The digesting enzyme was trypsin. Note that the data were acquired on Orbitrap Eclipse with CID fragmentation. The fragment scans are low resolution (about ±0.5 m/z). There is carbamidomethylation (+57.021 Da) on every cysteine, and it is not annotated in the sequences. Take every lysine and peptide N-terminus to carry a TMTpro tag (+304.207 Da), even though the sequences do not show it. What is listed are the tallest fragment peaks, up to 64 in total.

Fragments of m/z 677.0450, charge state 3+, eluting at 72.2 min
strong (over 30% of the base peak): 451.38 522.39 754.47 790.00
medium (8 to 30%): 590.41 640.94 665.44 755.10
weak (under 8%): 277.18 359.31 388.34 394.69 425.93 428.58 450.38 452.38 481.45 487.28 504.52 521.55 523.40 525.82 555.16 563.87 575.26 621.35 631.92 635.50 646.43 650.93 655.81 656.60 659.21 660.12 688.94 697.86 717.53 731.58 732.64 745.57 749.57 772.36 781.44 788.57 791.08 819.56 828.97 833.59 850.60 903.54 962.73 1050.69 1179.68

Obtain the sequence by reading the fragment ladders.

Neutral mass 2028.113 Da (precursor m/z 677.0450, 3+).

From a start of water plus a proton (19.018), the y ions read from the C-terminal end:
y1 451.38: +432.36 = K(+304.21)
y2 522.39: +71.01 = A
y3 635.50: +113.11 = L/I
y4 749.57: +114.07 = N
y5 850.60: +101.03 = T
From the last y ion to the intact peptide (MH+): 1178.52 = an open gap

b ions read from the N-terminal end; the starting point is a proton (1.007):
b ion 717.53: +716.52 = an open gap
b ion 788.57: +71.04 = A
b ion 903.54: +114.97 = D
b ion 1050.69: +147.15 = F
b ion 1179.68: +128.99 = E

Reading, N- to C-terminus: {716.52}ADFETNLAK (unresolved stretches are given as masses). Any L could be I.

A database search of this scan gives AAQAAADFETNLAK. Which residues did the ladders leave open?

716.52 = [+304.2071]-AAQAA (calculated 716.414)
Whole peptide: calculated 2028.114 Da, measured 2028.113.

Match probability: 0.99
Identified fragments: 451.38 -> y1, 522.39 -> y2, 523.40 -> y2 13C, 525.82 -> b8(2+), 590.41 -> b9(2+), 631.92 -> b10-H2O(2+), 635.50 -> y3, 640.94 -> b10(2+), 688.94 -> b11-H2O(2+), 697.86 -> b11(2+), 717.53 -> b5, 745.57 -> b12-H2O(2+), 749.57 -> y4, 754.47 -> b12(2+), 788.57 -> b6, 790.00 -> b13(2+), 833.59 -> y5-NH3, 850.60 -> y5, 903.54 -> b7, 1050.69 -> b8, 1179.68 -> b9